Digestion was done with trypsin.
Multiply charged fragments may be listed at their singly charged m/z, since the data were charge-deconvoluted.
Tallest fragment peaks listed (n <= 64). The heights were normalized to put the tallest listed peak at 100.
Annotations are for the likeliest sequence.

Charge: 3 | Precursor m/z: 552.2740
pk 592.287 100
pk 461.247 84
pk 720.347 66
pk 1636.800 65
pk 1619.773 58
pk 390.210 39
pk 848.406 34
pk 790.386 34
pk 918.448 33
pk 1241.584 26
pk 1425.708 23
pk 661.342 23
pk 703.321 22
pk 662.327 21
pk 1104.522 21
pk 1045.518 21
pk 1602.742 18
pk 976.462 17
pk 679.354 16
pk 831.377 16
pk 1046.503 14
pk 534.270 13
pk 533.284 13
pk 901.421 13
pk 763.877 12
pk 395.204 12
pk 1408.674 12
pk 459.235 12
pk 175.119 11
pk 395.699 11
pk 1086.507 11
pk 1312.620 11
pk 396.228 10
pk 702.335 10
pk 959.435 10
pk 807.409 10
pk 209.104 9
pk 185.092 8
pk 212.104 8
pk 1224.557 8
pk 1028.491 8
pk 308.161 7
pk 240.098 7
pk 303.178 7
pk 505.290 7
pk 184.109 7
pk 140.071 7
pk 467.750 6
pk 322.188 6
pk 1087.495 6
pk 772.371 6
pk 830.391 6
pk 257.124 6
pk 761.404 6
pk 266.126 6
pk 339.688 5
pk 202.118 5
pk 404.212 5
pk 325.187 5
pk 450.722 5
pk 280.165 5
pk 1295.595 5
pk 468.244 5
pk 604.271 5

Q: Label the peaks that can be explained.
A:
175.119  y1 +R
303.178  y2 +Q
390.210  y3 +S
461.247  y4 +A
592.287  y5 +M
720.347  y6 +Q
848.406  y7 +Q
976.462  y8 +Q
1104.522  y9 +Q
1241.584  y10 +H
1312.620  y11 +A
1425.708  y12 +L
763.877  y13^2+ +T
679.354  b6
807.409  b7 +Q
404.212  b7^2+
468.244  b8^2+ +Q
702.335  y6-H2O
703.321  y6-NH3
830.391  y7-H2O
831.377  y7-NH3
959.435  y8-NH3
1086.507  y9-H2O
1087.495  y9-NH3
1224.557  y10-NH3
1295.595  y11-NH3
1408.674  y12-NH3
212.104  b2-H2O
325.187  b3-H2O
396.228  b4-H2O
533.284  b5-H2O
534.270  b5-NH3
661.342  b6-H2O
662.327  b6-NH3
790.386  b7-NH3
395.204  b7-H2O^2+
395.699  b7-NH3^2+
918.448  b8-NH3
459.235  b8-H2O^2+
1045.518  b9-H2O
1046.503  b9-NH3
202.118  a2
209.104  int(AH)
257.124  int(QQ)
266.126  int(HQ)
322.188  int(LAH)

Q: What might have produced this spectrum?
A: QTLAHQQQQMASQR - confident

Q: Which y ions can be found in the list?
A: y1, y2, y3, y4, y5, y6, y7, y8, y9, y10, y11, y12 and y13.

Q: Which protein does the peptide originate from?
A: Poly(U)-binding-splicing factor half pint isoform X1 (LOC118274125, A0A9R0DC93, Spodoptera frugiperda), residues 135 to 148; the same sequence is also encoded elsewhere (other genes: 2).

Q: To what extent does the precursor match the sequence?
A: -0.2 ppm, based on a calculated m/z of 552.2741.

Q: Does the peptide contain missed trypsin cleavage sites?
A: It has none.